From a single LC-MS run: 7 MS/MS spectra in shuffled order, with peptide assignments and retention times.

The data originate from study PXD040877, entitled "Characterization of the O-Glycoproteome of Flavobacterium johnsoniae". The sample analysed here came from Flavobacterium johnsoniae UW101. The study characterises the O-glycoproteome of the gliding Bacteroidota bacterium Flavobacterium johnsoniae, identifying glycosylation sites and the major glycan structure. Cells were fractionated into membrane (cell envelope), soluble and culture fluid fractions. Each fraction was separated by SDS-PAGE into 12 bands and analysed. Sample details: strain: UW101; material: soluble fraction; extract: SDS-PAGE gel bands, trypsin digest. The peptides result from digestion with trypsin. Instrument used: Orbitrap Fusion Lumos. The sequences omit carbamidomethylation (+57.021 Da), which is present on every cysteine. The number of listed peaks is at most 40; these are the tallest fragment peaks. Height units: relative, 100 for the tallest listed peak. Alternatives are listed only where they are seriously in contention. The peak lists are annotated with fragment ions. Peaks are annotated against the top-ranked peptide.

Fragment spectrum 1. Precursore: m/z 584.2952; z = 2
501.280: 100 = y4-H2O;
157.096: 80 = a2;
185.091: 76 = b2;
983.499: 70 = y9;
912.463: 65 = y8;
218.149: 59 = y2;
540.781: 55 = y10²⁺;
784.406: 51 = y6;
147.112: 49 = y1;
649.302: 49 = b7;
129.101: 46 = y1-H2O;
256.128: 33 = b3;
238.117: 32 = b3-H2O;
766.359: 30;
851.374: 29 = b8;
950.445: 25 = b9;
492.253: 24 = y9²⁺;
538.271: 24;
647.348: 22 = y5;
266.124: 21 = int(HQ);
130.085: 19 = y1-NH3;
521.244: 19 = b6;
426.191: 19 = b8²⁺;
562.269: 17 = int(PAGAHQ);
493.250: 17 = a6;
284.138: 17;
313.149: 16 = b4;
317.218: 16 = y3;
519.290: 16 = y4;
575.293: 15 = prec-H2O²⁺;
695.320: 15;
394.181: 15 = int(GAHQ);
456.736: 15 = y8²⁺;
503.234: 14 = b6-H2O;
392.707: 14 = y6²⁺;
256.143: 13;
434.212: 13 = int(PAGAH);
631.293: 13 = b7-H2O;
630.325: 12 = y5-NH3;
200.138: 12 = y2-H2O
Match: SPAGAHQW(+15.99)VAK
Certainty: 0.90
Elution time: 19.1 minutes

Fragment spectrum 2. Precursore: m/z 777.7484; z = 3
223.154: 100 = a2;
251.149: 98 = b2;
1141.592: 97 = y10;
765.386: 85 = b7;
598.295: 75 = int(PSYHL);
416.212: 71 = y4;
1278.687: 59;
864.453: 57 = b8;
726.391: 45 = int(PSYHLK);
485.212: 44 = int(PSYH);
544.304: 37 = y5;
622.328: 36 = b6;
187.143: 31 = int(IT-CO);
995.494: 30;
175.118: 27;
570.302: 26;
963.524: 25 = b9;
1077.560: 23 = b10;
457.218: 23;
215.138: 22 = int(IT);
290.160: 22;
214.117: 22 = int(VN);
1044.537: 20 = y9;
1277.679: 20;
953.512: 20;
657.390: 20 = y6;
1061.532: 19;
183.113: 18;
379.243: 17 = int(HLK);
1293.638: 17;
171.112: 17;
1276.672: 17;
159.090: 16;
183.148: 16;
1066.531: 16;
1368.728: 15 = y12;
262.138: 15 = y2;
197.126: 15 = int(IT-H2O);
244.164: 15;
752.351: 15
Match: HITVNGE(+14.02)VVNIPSYHLKPGDK
Certainty: 0.90
Elution time: 30.3 minutes

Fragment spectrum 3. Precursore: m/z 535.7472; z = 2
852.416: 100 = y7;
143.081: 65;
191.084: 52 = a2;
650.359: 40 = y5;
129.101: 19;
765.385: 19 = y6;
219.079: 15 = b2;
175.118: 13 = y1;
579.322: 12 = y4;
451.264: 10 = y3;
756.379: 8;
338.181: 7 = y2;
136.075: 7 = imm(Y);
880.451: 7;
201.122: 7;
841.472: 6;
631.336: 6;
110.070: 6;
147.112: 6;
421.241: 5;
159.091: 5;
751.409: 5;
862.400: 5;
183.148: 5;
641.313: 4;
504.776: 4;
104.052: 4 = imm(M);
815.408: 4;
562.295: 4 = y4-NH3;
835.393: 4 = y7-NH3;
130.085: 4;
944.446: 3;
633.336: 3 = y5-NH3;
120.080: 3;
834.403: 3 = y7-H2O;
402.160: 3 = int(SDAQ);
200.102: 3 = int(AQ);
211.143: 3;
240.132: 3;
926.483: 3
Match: SMSDAQLYR
Certainty: 0.99
Elution time: 25.4 minutes

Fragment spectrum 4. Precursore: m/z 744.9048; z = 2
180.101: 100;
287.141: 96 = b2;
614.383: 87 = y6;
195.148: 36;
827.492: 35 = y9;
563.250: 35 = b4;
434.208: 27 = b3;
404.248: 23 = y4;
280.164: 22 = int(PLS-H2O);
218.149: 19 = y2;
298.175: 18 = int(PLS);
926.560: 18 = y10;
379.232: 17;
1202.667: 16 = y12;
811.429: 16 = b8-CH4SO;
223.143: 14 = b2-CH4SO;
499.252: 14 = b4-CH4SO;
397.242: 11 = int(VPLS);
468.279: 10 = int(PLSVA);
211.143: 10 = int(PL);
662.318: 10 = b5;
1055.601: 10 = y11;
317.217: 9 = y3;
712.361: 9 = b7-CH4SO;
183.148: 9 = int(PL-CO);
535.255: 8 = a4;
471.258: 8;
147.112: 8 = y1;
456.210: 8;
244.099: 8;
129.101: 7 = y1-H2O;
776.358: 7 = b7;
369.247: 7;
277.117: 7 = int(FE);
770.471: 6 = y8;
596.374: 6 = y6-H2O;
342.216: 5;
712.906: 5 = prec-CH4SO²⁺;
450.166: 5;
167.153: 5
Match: (+26.02)-IM(+15.99)FEVGGVPLSVAK
Certainty: 0.90
Elution time: 46.1 minutes

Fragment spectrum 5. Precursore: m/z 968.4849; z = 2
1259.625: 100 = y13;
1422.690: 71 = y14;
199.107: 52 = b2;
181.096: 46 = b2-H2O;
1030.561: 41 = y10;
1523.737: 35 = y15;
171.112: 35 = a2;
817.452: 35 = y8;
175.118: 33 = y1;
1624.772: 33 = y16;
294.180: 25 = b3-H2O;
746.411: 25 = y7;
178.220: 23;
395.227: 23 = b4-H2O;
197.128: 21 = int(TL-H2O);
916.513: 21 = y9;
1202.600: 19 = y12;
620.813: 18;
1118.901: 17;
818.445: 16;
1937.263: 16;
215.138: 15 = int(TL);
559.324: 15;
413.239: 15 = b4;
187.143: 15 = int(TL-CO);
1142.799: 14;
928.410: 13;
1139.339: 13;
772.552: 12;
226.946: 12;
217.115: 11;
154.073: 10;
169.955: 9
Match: PTLTTYGGDNVASNSGILR
Certainty: 0.99
Elution time: 33.6 minutes

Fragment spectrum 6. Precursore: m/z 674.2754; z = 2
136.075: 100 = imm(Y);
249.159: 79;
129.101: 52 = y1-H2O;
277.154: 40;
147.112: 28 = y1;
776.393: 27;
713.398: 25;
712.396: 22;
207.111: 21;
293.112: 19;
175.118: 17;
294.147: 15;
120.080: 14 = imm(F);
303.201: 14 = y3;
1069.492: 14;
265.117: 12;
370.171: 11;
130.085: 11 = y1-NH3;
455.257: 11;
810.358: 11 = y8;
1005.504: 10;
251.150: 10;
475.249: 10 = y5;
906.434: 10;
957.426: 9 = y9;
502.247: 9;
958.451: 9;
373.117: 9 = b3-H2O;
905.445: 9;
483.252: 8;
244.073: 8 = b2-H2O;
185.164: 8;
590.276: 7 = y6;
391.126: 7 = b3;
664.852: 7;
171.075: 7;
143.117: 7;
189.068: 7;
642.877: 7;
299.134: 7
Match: CTEFGYDGN(+0.98)GVK
Certainty: 0.98
Elution time: 28.3 minutes

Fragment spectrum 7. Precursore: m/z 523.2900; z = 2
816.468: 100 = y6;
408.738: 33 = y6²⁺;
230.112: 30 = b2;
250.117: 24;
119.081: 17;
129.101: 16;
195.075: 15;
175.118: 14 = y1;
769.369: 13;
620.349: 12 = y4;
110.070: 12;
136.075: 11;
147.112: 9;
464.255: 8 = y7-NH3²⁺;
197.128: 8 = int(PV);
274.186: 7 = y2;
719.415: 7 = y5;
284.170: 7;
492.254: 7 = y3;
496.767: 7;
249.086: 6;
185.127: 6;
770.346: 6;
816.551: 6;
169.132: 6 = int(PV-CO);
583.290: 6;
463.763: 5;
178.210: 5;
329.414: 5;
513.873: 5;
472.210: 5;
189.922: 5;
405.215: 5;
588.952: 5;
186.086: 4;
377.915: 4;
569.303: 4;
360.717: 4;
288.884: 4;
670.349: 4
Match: TQPVKW(+31.99)VR
Certainty: 0.90
Elution time: 20.0 minutes